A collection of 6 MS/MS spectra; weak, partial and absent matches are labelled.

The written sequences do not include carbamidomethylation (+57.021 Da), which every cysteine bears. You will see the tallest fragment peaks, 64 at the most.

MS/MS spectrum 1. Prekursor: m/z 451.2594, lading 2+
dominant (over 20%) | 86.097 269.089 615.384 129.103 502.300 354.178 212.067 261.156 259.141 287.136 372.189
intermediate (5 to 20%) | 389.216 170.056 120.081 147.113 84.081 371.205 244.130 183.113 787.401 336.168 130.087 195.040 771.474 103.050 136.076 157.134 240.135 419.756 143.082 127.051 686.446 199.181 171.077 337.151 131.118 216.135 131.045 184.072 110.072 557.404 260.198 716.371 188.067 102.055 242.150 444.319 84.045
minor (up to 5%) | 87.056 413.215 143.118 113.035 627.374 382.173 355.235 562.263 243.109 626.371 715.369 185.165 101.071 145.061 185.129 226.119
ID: [Acetyl]-SGVLIQNK as its M+1 isotope
ID confidence: 90%
Alternative assignments: none
Modified residues: acetylation on the N-terminus
What each peak is: imm. Q-17 84.05; imm. K-17 84.08; imm. L/I 86.10; imm. N 87.06; imm. Q 101.07; a1 102.06; y1-18 129.10; y1-17 130.09; y1 147.11; y2-17 244.13; y2 261.16; int(LIQ) 355.24; y3-18 371.21; y3-17 372.19; y3 389.22; y4 502.30; y5 615.38; y7 771.47

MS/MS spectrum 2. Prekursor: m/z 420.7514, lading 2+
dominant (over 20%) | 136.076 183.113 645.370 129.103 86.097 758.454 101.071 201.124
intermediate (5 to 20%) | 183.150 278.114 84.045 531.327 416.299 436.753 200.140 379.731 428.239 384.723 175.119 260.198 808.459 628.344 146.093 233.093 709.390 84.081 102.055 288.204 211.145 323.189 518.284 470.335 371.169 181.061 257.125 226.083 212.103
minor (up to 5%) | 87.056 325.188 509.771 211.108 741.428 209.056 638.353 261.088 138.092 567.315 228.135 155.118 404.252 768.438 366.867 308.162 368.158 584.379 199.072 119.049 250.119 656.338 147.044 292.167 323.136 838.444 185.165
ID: [Glu->pyro-Glu]-EVVN[Deamidated]RIK
ID confidence: 99%
Alternative assignments: none
Modified residues: cyclisation to pyroglutamate on the N-terminus and deamidation on N4
What each peak is: a1 84.05; imm. K-17 84.08; imm. L/I 86.10; imm. E 102.06; y1-18 129.10; a2 183.11; b2 211.11; y2 260.20; b3-18 292.17; y3 416.30; y4 531.33

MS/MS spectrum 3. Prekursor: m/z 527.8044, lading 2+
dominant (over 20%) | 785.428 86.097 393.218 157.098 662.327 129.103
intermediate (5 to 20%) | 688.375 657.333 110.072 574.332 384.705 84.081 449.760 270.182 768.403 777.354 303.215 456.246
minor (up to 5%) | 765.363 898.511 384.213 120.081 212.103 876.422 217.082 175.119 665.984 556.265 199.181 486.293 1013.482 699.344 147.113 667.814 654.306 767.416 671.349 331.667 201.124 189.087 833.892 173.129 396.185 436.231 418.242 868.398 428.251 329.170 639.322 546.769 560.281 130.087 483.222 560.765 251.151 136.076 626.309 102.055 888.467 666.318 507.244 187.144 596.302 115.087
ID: [Acetyl]-IIPNGVDRK as its M+1 isotope
ID confidence: 90%
Alternative assignments: none
Modified residues: acetylation on the N-terminus
What each peak is: imm. K-17 84.08; imm. L/I 86.10; y1-18 129.10; y1-17 130.09; y1 147.11; int(GV) 157.10; int(PN) 212.10; y2 303.22; y7-18^2 384.21; y7-17^2 384.71; y7^2 393.22; y3 418.24; y8^2 449.76; int(PNGVD) 483.22; y5 574.33; int(PNGVDR) 639.32; y6-17 671.35; y6 688.38; y7-18 767.42; y7-17 768.40; y7 785.43; y8 898.51

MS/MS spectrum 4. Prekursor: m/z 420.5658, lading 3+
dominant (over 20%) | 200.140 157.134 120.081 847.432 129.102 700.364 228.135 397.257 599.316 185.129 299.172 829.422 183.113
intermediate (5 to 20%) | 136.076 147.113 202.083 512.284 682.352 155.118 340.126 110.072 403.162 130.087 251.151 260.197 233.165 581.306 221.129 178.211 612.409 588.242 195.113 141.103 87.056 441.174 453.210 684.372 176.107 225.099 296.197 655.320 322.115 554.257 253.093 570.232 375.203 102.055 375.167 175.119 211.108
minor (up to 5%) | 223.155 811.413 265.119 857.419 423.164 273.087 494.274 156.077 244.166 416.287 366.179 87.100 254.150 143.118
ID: ALNIFTSN[Deamidated]HLK as its M+1 isotope
ID confidence: 99%
Alternative assignments: none
Modified residues: deamidation on N8
What each peak is: imm. N 87.06; imm. H 110.07; imm. F 120.08; y1-18 129.10; y1-17 130.09; y1 147.11; a2 157.13; b2 185.13; int(LN-28) 200.14; int(HL-28) 223.16; int(N[Deamidated]H-28) 225.10; int(LN) 228.14; int(HL) 251.15; int(N[Deamidated]H) 253.09; y2 260.20; b3 299.17; int(SN[Deamidated]H-18) 322.12; int(SN[Deamidated]H) 340.13; int(N[Deamidated]HL) 366.18; int(NIF) 375.20; y3 397.26; int(TSN[Deamidated]H) 441.17; int(SN[Deamidated]HL) 453.21; y4-18 494.27; y4 512.28; y5-18 581.31; y5 599.32; y6-18 682.35; y6 700.36; y7-18 829.42; y7 847.43

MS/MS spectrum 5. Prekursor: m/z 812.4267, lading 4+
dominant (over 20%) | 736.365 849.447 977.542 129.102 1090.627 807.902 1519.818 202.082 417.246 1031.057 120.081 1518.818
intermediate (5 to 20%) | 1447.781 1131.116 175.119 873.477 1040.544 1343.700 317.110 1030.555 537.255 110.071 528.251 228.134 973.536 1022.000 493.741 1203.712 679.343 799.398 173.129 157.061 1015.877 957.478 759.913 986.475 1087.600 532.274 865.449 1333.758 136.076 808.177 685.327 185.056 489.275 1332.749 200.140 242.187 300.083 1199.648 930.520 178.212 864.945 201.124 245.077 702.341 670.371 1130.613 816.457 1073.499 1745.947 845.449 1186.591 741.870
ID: SNDSGKLFHSINSLNIADELLKLGFDIER as its M+1 isotope
ID confidence: 90%
Alternative assignments: none
Modified residues: none
What each peak is: imm. H 110.07; imm. F 120.08; int(SI-28) 173.13; y1 175.12; b2-17 185.06; int(IN-28) 200.14; int(SI) 201.12; b2 202.08; int(IN) 228.13; int(KL) 242.19; int(DE) 245.08; b3-17 300.08; b3 317.11; y3 417.25; y8^2 489.28; b9^2 493.74; b10-18^2 528.25; y4 532.27; b10^2 537.26; y5 679.34; b7 702.34; y6 736.37; b14-18^2 741.87; y13^2 759.91; b15^2 807.90; y14^2 816.46; y7 849.45; y15^2 873.48; b18^2 957.48; y17^2 973.54; y8 977.54; b9 986.48; b19^2 1022.00; y18^2 1030.56; y18^2 isotope 1031.06; b10 1073.50; y9 1090.63; y20^2 1130.61; y20^2 isotope 1131.12; b11 1186.59; y10 1203.71; y11 1332.75; y11 isotope 1333.76; y12 1447.78; y13 1518.82; y13 isotope 1519.82; y15 1745.95

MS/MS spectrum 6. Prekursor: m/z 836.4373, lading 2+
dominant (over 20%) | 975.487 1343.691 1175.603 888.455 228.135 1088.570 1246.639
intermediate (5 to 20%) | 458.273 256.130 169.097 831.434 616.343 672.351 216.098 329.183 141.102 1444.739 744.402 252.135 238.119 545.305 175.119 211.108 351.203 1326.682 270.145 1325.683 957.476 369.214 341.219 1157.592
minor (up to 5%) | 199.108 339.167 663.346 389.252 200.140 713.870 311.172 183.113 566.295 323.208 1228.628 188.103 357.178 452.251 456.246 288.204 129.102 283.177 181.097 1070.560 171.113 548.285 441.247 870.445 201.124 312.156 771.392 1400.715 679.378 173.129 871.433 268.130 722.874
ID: unidentified

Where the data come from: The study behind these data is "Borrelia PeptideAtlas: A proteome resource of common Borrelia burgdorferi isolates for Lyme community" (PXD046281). Taxon: Borreliella burgdorferi.